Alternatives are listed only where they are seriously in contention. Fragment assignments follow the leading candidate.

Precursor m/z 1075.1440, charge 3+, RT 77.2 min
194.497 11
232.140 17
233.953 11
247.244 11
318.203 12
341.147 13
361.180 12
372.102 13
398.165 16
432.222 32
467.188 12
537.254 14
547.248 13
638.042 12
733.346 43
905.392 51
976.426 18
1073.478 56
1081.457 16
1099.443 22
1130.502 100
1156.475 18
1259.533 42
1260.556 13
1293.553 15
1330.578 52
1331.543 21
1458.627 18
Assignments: {"232.140": "y2", "361.180": "y3", "432.222": "y4", "537.254": "y11++", "547.248": "y5", "733.346": "y7", "905.392": "y9", "976.426": "y10", "1073.478": "y11", "1081.457": "b12-H2O", "1099.443": "b12", "1130.502": "y12", "1156.475": "b13", "1259.533": "y13", "1330.578": "y14", "1458.627": "y15"}
Putative peptide: AEGPAGDSVDAEGPLGDNIQAEGPAGDSVDAEGR
Est. probability: 90%
Mods: none; Precursor mass error: -2.6 ppm; Explained intensity: 77%; Bonds covered: 14 of 33; Neutral mass: 3222.410 Da; Specificity: one end was not made by the enzyme; Order not shown by the fragments: A1-E12, P14-I19, G26-D27, S28-V29, G33-R34

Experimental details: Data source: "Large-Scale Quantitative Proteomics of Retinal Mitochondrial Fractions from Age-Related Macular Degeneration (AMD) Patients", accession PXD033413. This one is from Homo sapiens. Recorded for this sample: material: retinal pigment epithelium, organelle-enriched fraction; clinical group: no AMD (Minnesota Grading System stage 1). Protease: trypsin. Acquisition was done on Orbitrap Fusion Lumos.